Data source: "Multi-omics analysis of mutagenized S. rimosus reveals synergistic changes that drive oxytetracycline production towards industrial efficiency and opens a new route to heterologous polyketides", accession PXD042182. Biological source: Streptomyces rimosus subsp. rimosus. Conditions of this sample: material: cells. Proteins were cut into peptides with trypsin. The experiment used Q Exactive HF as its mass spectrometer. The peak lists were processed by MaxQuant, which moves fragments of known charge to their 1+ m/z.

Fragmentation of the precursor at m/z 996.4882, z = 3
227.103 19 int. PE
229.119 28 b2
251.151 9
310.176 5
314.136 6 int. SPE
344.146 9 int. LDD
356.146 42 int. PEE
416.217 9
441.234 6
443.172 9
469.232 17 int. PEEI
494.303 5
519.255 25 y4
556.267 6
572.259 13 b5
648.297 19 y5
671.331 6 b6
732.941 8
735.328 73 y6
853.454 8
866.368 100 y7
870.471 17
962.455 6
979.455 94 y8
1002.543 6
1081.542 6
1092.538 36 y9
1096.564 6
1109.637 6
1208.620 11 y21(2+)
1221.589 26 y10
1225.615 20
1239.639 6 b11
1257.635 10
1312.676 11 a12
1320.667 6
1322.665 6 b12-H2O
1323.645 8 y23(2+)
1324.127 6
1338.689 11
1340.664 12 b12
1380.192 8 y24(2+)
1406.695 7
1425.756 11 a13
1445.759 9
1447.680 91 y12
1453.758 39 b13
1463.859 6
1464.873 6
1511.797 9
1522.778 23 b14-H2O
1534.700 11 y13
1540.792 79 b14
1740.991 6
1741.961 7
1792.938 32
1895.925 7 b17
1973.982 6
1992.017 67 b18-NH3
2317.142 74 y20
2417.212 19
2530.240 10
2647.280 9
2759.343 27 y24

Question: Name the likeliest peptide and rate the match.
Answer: VELDDVPLRDSTLSPEEILMSESQER, probability 99%

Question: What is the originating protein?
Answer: Phosphoribosylformylglycinamidine synthase subunit PurL (purL, A0ABY3Z3V4), residues 301 to 326.

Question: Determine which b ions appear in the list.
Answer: b2, b5, b6, b11, b12, b13, b14 and b17.

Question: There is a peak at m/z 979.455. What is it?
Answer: It is y8 at m/z 979.455: the last 8 residues (LMSESQER), charge 1+.

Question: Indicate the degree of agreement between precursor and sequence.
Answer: Against the calculated m/z of 996.4886, the error is -0.4 ppm.